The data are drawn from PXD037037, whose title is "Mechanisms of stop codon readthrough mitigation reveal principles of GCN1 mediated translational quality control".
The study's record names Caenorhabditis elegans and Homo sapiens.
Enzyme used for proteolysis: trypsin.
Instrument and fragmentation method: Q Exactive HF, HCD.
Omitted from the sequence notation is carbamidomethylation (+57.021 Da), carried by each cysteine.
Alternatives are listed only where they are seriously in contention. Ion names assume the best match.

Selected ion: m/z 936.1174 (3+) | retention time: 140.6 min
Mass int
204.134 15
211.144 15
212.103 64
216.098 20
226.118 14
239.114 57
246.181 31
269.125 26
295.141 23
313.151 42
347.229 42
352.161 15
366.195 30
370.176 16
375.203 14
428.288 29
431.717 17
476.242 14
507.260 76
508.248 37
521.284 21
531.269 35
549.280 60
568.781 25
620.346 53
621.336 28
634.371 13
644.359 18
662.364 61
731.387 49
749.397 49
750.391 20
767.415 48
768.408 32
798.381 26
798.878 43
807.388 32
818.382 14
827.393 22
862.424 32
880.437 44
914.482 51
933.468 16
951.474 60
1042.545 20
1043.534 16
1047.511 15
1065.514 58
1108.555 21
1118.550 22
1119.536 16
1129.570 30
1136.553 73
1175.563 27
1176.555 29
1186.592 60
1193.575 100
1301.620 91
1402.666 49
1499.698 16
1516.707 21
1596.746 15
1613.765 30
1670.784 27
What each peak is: y2 = 246.181, y3 = 347.229, y4 = 507.260, y5 = 620.346, y6 = 767.415, y7 = 914.482, y8 = 1042.545, y9 = 1129.570, y10 = 1186.592, y11 = 1301.620, y12 = 1402.666, y13 = 1516.707, y14 = 1613.765, y14++ = 807.388, y15 = 1670.784, b2 = 239.114, b6 = 549.280, b7 = 662.364, b8 = 749.397, b8++ = 375.203, b9 = 880.437, b10 = 951.474, b10++ = 476.242, b11 = 1065.514, b12 = 1136.553, b12++ = 568.781, b13 = 1193.575, y6-NH3 = 750.391, y13-NH3 = 1499.698, y14-NH3 = 1596.746, y14-H2O++ = 798.381, y14-NH3++ = 798.878, y15-NH3++ = 827.393, b6-H2O = 531.269, b7-H2O = 644.359, b8-H2O = 731.387, b8-H2O++ = 366.195, b9-H2O = 862.424, b9-H2O++ = 431.717, b10-H2O = 933.468, b11-H2O = 1047.511, b12-H2O = 1118.550, b12-NH3 = 1119.536, b13-H2O = 1175.563, b13-NH3 = 1176.555, a6 = 521.284, a7 = 634.371, a12 = 1108.555, int(PN) = 212.103, int(NT) = 216.098, int(AGP) = 226.118, int(GPN) = 269.125, int(PNT-H2O) = 295.141, int(PNT) = 313.151, int(GPNT) = 370.176
Proposed peptides:
* HTGPGVLSMANAGPNTN(deam)GSQFFLCTVK, probability 0.99
Precursor error: +3.2 ppm; Share of listed intensity explained: 91%; Bond coverage: 21 of 26; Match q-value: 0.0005; Neutral mass: 2805.330 Da